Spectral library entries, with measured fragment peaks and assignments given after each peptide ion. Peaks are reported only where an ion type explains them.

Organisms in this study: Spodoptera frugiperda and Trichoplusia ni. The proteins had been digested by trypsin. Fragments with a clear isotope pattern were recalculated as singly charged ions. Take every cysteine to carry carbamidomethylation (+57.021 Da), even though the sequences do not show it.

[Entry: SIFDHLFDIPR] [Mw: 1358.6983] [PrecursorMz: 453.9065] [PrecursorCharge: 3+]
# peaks
110.072	336 = imm H
112.087	15 = imm R-NH3
120.081	150 = imm F
158.092	14 = y1-NH3
173.129	1000 = a2
175.119	119 = y1
201.123	82 = b2
223.155	78 = internal HL-CO
225.098	25 = internal DH-CO
251.150	99 = internal HL
253.093	103 = internal DH
255.145	123 = y2-NH3
272.172	125 = y2
366.178	40 = internal DHL
376.188	18 = internal IFD
385.256	314 = y3
400.162	218 = internal FDH
500.282	86 = y4
513.246	55 = internal IFDH
647.351	360 = y5
760.435	296 = y6
897.494	193 = y7
1012.523	34 = y8
1141.586	20 = y9-H2O
1159.594	52 = y9
//
Probability: 99%